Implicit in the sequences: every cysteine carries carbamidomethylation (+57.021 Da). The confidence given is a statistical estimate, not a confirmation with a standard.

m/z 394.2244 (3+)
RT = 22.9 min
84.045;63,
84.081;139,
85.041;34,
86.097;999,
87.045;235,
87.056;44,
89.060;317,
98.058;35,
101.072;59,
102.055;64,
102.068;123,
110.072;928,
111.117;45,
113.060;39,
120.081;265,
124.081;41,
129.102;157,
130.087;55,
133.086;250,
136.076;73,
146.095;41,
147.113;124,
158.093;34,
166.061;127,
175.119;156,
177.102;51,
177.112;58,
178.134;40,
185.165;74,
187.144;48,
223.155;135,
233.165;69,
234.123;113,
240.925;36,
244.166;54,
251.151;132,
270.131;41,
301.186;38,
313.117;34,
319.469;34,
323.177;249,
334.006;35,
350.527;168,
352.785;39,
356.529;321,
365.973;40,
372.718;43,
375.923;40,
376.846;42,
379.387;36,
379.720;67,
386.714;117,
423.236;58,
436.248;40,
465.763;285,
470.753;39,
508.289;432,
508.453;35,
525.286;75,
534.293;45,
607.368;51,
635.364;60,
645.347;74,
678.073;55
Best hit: LHTALHGYLR
Certainty: 0.99
Competing matches: none close
Error: +0.1 ppm
Explained intensity: 52%
Bond coverage: 6 of 9
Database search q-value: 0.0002
Protein: DUF3644 domain-containing protein (PHG147, Q7WXI7)
Peaks accounted for: 86.097 L/I immonium, 110.072 H immonium, 136.076 Y immonium, 158.093 y1-NH3, 175.119 y1, 223.155 a2, 251.151 b2, 323.177 y5 2+, 356.529 y9 3+, 379.720 y6 2+, 423.236 b4, 465.763 y8 2+, 508.289 y4, 525.286 y9-H2O 2+, 534.293 y9 2+, 645.347 y5

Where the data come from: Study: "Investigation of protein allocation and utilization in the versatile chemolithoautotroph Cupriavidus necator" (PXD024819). organism=Cupriavidus necator H16. Sample details: strain: H16 (DSM 428); genome: GCA_000009285.2; material: whole cells; setting: chemostat steady state; medium: minimal medium, ammonium limitation (fructose carbon source); dilution rate: 0.25 per hour. The digestion used trypsin. Instrument: Q Exactive HF (fragmentation by HCD).